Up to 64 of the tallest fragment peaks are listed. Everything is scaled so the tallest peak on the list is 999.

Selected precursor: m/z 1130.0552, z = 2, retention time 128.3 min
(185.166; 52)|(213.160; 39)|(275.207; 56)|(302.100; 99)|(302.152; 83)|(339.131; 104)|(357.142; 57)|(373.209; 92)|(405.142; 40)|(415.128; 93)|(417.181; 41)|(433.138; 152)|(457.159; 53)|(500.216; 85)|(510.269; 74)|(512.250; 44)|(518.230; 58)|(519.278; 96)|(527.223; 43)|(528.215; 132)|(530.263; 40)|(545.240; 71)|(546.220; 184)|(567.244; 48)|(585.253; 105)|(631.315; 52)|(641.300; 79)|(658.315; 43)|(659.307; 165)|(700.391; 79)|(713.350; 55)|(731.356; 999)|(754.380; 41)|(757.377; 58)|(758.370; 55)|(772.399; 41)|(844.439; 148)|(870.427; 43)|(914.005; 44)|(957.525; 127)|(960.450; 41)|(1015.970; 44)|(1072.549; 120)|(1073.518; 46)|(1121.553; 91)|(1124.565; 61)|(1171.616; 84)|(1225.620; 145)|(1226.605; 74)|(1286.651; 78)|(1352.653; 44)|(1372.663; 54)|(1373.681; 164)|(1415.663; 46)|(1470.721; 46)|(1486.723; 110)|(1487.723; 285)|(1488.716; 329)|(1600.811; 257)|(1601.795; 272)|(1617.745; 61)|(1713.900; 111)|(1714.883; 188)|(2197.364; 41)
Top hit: EN(deam)GMIIINSDVDIIPDEDKK (confidence 0.95)
Modifications: deamidation on N2 | Elemental formula: C96H159N23O37S | Calculated monoisotopic mass: 2258.0988 Da | Precursor error: -1.3 ppm | Intensity explained: 69% | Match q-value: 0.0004 | From protein: Ferredoxin oxidoreductase gamma subunit (forG2, O67231) | Location: 96-115 | Species: Aquifex aeolicus | Residues whose order the peaks leave open: E1-G3, P15-D16, E17-D18
Fragment assignments:
(185.166; 52) <unknown>|(213.160; 39) <unknown>|(275.207; 56) <y2+>|(302.100; 99) <b3+>|(302.152; 83) <int(GMI)>|(339.131; 104) <unknown>|(357.142; 57) <unknown>|(373.209; 92) <y3-NH3+>|(405.142; 40) <a4+>|(415.128; 93) <b4-H2O+>|(417.181; 41) <int(N(deam)GMI)>|(433.138; 152) <b4+>|(457.159; 53) <int(PDED)>|(500.216; 85) <unknown>|(510.269; 74) <unknown>|(512.250; 44) <unknown>|(518.230; 58) <a5+>|(519.278; 96) <y4+>|(527.223; 43) <unknown>|(528.215; 132) <b5-H2O+>|(530.263; 40) <unknown>|(545.240; 71) <unknown>|(546.220; 184) <b5+>|(567.244; 48) <unknown>|(585.253; 105) <int(PDEDK)>|(631.315; 52) <a6+>|(641.300; 79) <b6-H2O+>|(658.315; 43) <unknown>|(659.307; 165) <b6+>|(700.391; 79) <unknown>|(713.350; 55) <y6-H2O+>|(731.356; 999) <y6+>|(754.380; 41) <b7-H2O+>|(757.377; 58) <unknown>|(758.370; 55) <unknown>|(772.399; 41) <b7+>|(844.439; 148) <y7+>|(870.427; 43) <unknown>|(914.005; 44) <y16++>|(957.525; 127) <y8+>|(960.450; 41) <unknown>|(1015.970; 44) <unknown>|(1072.549; 120) <y9+>|(1073.518; 46) <unknown>|(1121.553; 91) <p-NH3++>|(1124.565; 61) <unknown>|(1171.616; 84) <y10+>|(1225.620; 145) <unknown>|(1226.605; 74) <unknown>|(1286.651; 78) <y11+>|(1352.653; 44) <unknown>|(1372.663; 54) <unknown>|(1373.681; 164) <y12+>|(1415.663; 46) <b13+>|(1470.721; 46) <y13-NH3+>|(1486.723; 110) <unknown>|(1487.723; 285) <y13+>|(1488.716; 329) <y13+ isotope>|(1600.811; 257) <y14+>|(1601.795; 272) <unknown>|(1617.745; 61) <unknown>|(1713.900; 111) <y15+>|(1714.883; 188) <unknown>|(2197.364; 41) <unknown>

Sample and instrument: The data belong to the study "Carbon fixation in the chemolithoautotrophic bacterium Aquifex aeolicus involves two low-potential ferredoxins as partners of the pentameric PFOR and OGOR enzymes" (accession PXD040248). Sample: Aquifex aeolicus. Proteolysis was carried out with trypsin. These are HCD spectra acquired on Q Exactive.